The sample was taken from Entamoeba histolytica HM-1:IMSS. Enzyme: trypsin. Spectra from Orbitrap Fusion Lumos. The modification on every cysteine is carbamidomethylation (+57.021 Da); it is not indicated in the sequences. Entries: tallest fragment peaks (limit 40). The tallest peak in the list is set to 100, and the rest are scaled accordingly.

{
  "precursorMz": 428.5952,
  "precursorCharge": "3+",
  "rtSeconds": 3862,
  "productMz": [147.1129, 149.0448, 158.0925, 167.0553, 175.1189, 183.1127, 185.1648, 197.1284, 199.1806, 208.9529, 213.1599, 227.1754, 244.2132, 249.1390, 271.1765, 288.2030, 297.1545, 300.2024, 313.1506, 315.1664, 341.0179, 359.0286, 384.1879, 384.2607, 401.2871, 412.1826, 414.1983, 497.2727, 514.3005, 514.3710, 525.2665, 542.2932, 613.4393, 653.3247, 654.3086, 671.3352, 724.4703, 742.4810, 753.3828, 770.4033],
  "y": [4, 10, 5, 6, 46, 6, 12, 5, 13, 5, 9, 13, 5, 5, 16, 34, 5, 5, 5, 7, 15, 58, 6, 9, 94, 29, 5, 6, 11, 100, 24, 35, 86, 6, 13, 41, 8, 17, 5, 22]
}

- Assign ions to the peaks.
  175.1189 (y1), 288.2030 (y2), 401.2871 (y3), 514.3710 (y4), 613.4393 (y5), 742.4810 (y6), 315.1664 (b3), 542.2932 (b5), 671.3352 (b6), 770.4033 (b7), 158.0925 (y1-NH3), 271.1765 (y2-NH3), 384.2607 (y3-NH3), 724.4703 (y6-H2O), 183.1127 (b2-NH3), 297.1545 (b3-H2O), 412.1826 (b4-NH3), 525.2665 (b5-NH3), 653.3247 (b6-H2O), 654.3086 (b6-NH3), 753.3828 (b7-NH3), 514.3005 (a5), 185.1648 (VI-CO internal), 199.1806 (IL-CO internal), 213.1599 (VI internal), 227.1754 (IL internal), 414.1983 (ADNL internal)

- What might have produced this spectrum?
  KADNLEVILLR
Confidence in the match: 0.99